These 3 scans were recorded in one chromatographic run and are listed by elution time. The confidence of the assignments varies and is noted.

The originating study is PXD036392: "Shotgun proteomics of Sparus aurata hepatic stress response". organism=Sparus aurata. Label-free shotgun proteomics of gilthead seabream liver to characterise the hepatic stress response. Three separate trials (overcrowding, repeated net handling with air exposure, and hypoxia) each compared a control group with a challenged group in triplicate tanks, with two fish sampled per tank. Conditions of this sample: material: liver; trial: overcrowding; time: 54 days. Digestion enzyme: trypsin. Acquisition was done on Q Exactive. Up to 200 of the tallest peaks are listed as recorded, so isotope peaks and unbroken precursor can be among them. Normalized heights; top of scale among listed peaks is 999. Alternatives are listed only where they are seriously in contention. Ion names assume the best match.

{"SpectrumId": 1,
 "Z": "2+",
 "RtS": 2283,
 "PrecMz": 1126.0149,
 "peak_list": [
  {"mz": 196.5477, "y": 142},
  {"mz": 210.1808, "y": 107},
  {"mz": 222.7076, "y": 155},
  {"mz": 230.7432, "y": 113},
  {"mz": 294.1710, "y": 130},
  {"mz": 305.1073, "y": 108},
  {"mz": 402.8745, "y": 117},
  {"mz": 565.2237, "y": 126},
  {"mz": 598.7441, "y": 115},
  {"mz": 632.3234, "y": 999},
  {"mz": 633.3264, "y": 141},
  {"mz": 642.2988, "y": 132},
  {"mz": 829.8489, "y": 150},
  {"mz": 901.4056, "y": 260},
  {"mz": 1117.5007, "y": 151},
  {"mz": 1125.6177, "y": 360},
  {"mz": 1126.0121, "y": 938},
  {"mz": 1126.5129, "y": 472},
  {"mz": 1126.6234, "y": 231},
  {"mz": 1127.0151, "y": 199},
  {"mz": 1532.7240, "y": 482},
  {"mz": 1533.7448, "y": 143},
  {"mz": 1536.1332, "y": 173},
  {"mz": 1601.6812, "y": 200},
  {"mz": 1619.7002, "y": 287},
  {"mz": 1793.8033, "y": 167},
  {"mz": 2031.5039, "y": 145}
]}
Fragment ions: y6 (632.32) | y6 isotope (633.33) | precursor-NH3(2+) (1117.50) | precursor(2+) (1126.01) | precursor(2+) isotope (1126.51) | precursor(2+) 2nd isotope (1127.02) | y14 (1532.72) | b15-H2O (1601.68) | b15 (1619.70) | y16 (1793.80)
First choice: AAVSETC[+57.0215]PC[+57.0215]GKEESIPSSVDK
Estimated confidence: 60%

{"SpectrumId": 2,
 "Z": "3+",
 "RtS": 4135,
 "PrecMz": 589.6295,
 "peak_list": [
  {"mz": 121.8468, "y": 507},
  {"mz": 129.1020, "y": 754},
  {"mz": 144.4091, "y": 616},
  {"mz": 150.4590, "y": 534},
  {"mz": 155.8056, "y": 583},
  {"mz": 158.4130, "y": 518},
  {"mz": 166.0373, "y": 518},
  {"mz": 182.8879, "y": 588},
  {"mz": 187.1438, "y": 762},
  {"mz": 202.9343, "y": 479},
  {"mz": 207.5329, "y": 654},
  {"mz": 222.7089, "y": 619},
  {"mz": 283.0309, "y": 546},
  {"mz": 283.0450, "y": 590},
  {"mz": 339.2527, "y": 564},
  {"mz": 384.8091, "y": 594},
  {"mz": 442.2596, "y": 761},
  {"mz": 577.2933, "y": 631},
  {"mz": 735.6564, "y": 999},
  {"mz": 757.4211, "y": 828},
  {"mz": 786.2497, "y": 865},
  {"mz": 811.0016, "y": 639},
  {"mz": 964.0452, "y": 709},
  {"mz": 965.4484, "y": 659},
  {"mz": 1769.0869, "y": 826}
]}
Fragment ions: y5 (577.29) | b7 (757.42)
First choice: KPVIGFDMGGTSTDVSR
Estimated confidence: 60%

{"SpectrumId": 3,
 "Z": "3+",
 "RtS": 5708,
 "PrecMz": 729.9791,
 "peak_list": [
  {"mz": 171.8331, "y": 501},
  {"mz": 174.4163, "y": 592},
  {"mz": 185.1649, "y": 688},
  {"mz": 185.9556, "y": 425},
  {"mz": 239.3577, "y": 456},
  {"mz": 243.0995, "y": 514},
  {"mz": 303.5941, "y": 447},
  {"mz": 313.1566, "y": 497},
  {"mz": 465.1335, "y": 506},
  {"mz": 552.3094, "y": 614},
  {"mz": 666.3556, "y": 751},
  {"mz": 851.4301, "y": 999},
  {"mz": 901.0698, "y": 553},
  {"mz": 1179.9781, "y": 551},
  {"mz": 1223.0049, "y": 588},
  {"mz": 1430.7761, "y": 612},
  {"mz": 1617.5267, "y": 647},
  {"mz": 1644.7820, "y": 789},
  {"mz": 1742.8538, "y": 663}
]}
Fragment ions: y4 (552.31) | y5 (666.36) | y7 (851.43)
First choice: SEEGEFWDNNEGQNYTLR
Estimated confidence: 60%